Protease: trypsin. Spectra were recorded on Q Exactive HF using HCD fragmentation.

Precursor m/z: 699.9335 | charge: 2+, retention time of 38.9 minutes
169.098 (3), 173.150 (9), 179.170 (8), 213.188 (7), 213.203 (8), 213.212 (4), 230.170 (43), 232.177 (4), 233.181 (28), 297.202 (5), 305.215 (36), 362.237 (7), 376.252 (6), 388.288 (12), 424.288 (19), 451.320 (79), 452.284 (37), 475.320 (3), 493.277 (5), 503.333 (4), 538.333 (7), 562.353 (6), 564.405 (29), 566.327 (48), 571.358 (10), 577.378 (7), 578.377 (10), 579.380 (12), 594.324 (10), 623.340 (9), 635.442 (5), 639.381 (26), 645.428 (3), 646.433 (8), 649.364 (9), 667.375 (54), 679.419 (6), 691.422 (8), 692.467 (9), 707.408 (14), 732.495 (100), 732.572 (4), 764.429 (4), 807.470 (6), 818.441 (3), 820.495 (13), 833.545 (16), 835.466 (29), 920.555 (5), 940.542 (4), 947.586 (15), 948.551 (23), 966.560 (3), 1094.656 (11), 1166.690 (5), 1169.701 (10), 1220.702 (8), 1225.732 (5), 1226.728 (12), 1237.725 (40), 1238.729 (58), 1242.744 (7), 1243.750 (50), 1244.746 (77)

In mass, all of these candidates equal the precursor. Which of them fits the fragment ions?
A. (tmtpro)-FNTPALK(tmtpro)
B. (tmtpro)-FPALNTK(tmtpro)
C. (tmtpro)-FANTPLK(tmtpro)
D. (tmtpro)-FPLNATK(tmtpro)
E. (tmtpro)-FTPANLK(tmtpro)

A
Matched b and y ions per candidate: 12 for A, 4 for B, 6 for C, 4 for D and 6 for E.

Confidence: very high, 99%
Assignments: 451.320 y1, 564.405 y2, 635.442 y3, 732.495 y4, 833.545 y5, 947.586 y6, 452.284 b1, 566.327 b2, 667.375 b3, 764.429 b4, 835.466 b5, 948.551 b6, 649.364 b3-H2O, 818.441 b5-NH3, 424.288 a1, 538.333 a2, 639.381 a3, 807.470 a5, 920.555 a6, 691.422 precursor-NH3²⁺, 169.098 PA internal, 305.215 tag ion